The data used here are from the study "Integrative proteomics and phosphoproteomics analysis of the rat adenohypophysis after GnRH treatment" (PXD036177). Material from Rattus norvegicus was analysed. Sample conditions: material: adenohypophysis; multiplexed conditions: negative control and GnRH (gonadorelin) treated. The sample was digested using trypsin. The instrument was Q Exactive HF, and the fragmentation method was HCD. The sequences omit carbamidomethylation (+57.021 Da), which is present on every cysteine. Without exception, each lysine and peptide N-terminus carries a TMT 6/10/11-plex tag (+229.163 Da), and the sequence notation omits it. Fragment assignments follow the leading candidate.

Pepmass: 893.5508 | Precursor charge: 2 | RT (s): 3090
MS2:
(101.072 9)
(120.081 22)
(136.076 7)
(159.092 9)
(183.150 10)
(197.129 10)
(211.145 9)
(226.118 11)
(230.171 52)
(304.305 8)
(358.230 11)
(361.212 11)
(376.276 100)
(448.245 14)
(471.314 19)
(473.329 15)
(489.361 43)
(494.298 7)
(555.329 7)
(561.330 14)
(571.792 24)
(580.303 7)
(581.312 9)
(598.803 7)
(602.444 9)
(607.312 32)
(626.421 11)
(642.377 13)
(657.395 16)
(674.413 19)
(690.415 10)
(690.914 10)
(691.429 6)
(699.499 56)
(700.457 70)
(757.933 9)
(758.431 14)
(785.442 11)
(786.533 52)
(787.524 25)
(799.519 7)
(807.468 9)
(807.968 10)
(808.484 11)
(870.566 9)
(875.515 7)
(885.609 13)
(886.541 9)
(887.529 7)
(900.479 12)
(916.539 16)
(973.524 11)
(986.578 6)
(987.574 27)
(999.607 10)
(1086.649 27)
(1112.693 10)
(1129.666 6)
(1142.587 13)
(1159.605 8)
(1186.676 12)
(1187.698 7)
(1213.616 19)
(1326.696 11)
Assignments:
y1 +K 376.276
y4 +PQV 700.457
y5 +V 799.519
y6 +A 870.566
y7 +E 999.607
y8 +L 1112.693
b1 +M 361.212
b2 +S 448.245
b3 +L 561.330
b4 +I 674.413
b6 +LE 916.539
b7 +A 987.574
b8 +V 1086.649
immonium Q 101.072
whole tag 230.171
Proposed peptide: MSLILEAVPQVK (very high, 99%)
Modified residues: only the fixed ones
Elemental formula: C76[13C]8H146N16[15N]2O21S
Calculated mass: 1785.0840 Da
Error: +1.7 ppm
Intensity explained: 36%
Bonds covered: 9 of 11
Organism: Rattus norvegicus
Residues whose order the peaks leave open: P9-V11